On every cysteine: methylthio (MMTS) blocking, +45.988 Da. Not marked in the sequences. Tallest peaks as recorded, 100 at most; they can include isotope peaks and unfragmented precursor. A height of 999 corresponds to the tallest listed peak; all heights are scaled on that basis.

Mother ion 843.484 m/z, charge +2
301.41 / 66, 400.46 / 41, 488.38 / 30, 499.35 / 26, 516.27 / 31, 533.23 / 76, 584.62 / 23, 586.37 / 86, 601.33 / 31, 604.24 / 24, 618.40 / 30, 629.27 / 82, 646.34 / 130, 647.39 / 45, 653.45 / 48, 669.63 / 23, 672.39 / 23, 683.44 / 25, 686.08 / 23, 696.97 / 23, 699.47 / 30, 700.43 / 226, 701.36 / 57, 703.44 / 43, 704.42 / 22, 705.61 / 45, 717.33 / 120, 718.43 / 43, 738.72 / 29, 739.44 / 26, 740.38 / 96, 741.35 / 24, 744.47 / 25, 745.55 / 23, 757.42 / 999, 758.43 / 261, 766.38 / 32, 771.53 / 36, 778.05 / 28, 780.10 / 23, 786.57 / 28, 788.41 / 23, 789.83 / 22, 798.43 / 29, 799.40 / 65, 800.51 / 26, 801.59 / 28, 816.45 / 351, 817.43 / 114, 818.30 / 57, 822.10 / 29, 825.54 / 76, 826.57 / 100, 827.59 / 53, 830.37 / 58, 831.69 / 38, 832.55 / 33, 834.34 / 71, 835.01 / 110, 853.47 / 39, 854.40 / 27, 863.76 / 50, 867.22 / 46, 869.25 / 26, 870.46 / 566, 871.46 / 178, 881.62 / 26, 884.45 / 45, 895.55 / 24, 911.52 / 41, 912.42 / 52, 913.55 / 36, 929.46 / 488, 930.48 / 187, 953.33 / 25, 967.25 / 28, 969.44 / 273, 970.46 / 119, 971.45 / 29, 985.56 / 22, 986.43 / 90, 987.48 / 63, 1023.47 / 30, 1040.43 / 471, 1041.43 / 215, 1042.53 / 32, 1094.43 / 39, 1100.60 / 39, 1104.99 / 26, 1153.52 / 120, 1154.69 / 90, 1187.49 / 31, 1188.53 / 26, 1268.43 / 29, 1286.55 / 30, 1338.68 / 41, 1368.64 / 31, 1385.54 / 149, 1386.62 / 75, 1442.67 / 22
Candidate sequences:
  IYAGQIAVLGNSVVGPK | 0.99
Modified residues: none | Elemental formula: C77H128N20O22 | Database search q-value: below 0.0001 | Protein: 5-demethoxyubiquinone hydroxylase, mitochondrial (coq7, A0A9P0F6L3)
Matched peaks:
499.35 y(5)
516.27 b(5)-NH3
533.23 b(5)
586.37 y(6)
618.40 a(6)
629.27 b(6)-NH3
646.34 b(6)
647.39 b(6) iso1
699.47 b(7)-H2O
700.43 y(7)
701.36 y(7) iso1
717.33 b(7)
718.43 b(7) iso1
739.44 y(8)-H2O
740.38 y(8)-NH3
741.35 y(8)-NH3 iso1
757.42 y(8)
758.43 y(8) iso1
798.43 b(8)-H2O
799.40 b(8)-NH3
800.51 b(8)-NH3 iso1
816.45 b(8)
817.43 b(8) iso1
853.47 y(9)-NH3
854.40 y(9)-NH3 iso1
870.46 y(9)
871.46 y(9) iso1
911.52 b(9)-H2O
912.42 b(9)-NH3
913.55 b(9)-NH3 iso1
929.46 b(9)
930.48 b(9) iso1
969.44 y(10)
970.46 y(10) iso1
986.43 b(10)
987.48 b(10) iso1
1040.43 y(11)
1041.43 y(11) iso1
1100.60 b(11)
1153.52 y(12)
1154.69 y(12) iso1
1187.49 b(12)
1188.53 b(12) iso1
1286.55 b(13)
1338.68 y(14)
1368.64 b(14)-NH3
1385.54 b(14)
1386.62 b(14) iso1
1442.67 b(15)

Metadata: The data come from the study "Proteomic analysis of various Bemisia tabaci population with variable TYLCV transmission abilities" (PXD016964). Origin (species): Bemisia tabaci. Sample conditions: material: whole adult insects; medium: cotton seedlings. The proteins underwent trypsin digestion. Spectra from LTQ Orbitrap Velos. Fragments were measured at unit resolution, so match them within 0.5 m/z.